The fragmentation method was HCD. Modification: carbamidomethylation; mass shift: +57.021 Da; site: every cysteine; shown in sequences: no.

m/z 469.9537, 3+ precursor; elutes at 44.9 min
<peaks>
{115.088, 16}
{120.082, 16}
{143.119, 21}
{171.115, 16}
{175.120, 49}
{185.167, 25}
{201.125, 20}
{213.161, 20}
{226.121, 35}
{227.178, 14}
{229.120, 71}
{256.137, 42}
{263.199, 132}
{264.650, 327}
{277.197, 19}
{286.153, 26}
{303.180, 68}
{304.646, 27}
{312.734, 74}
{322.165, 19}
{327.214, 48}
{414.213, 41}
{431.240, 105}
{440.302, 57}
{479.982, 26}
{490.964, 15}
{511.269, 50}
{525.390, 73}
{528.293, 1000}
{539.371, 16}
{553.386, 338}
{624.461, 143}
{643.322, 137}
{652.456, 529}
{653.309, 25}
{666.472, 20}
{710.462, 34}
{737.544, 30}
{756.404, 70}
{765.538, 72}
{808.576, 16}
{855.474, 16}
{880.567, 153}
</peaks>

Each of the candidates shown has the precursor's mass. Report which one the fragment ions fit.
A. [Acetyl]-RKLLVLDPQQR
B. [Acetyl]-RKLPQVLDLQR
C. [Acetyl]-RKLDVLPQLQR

Option A. Matched b and y fragment ions: 16 for A, 4 for B and 4 for C.

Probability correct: 99%
Fragment annotation: y1+ (175.120); internal-LV-CO (185.167); internal-LD-CO (201.125); internal-LV (213.161); internal-PQ (226.121); internal-LL (227.178); internal-LD (229.120); y4-NH3++ (256.137); y4++ (264.650); b4++ (277.197); y2-NH3+ (286.153); y2+ (303.180); y5++ (322.165); b2+ (327.214); y3-NH3+ (414.213); y3+ (431.240); b3+ (440.302); y4-NH3+ (511.269); a4+ (525.390); y4+ (528.293); b4+ (553.386); a5+ (624.461); y5+ (643.322); b5+ (652.456); a6+ (737.544); y6+ (756.404); b6+ (765.538); y7+ (855.474); b7+ (880.567)